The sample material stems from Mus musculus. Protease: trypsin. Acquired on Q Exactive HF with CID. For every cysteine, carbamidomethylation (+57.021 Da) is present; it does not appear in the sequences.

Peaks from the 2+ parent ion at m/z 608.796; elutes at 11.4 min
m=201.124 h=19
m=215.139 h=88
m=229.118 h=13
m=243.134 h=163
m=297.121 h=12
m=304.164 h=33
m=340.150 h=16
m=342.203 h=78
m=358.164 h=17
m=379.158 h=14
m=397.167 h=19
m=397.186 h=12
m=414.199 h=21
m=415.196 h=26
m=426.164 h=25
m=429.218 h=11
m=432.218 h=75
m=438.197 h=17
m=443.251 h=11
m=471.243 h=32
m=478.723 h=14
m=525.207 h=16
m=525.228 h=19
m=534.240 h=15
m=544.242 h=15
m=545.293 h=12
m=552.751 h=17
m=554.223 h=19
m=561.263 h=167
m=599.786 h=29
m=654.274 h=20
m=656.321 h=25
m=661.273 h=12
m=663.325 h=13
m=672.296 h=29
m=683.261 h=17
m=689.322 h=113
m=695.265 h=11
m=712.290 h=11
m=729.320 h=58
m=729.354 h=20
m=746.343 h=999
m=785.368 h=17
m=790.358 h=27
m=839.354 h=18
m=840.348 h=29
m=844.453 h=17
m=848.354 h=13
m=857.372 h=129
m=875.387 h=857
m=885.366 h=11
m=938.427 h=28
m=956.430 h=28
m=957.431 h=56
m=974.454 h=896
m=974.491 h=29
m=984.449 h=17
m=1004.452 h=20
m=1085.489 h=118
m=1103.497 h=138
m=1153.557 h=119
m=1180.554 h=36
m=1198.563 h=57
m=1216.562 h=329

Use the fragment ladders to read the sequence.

The 2+ precursor at m/z 608.796 corresponds to a neutral mass of 1215.577 Da.

y fragments, read from the C-terminus, starting with one water and one proton (19.018):
y2 304.164: +285.146 = tentatively E + R, or V + W, order unknown
y3 432.218: +128.054 = Q
y4 561.263: +129.045 = E
y5 689.322: +128.059 = Q
y6 746.343: +57.021 = G
y7 875.387: +129.044 = E
y8 974.454: +99.067 = V
y9 1103.497: +129.043 = E
Difference between MH+ and the last y ion: 113.09 = L/I

b ladder (N-terminus first), start = proton (1.007):
b2 243.134: +242.127 = tentatively E + L/I, or K + N, order unknown
b3 342.203: +99.069 = V
b4 471.243: +129.040 = E
b6 656.321: +185.078 = tentatively A + N, or G + Q, order unknown
b7 785.368: +129.047 = E
Remainder from the last b ion to MH+ minus water: 413.21 = a gap that this step does not resolve

These singly charged ions give only part of the sequence: LEVEGQEQ{285.146}. L = Leu or Ile.

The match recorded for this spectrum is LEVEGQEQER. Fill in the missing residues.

285.146: ER, 285.144 by calculation
Whole peptide: calculated 1215.573 Da, measured 1215.577.

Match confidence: firm, 99%
Labelled peaks: 201.124 [EV-CO internal], 215.139 [a2], 229.118 [EV internal], 243.134 [b2], 304.164 [y2], 342.203 [b3], 414.199 [VEGQ internal], 415.196 [y3-NH3], 432.218 [y3], 438.197 [y7++], 443.251 [a4], 471.243 [b4], 478.723 [y8-H2O++], 544.242 [y4-NH3], 561.263 [y4], 599.786 [parent-H2O++], 656.321 [b6], 672.296 [y5-NH3], 689.322 [y5], 729.320 [y6-NH3], 746.343 [y6], 785.368 [b7], 857.372 [y7-H2O], 875.387 [y7], 957.431 [y8-NH3], 974.454 [y8], 1085.489 [y9-H2O], 1103.497 [y9]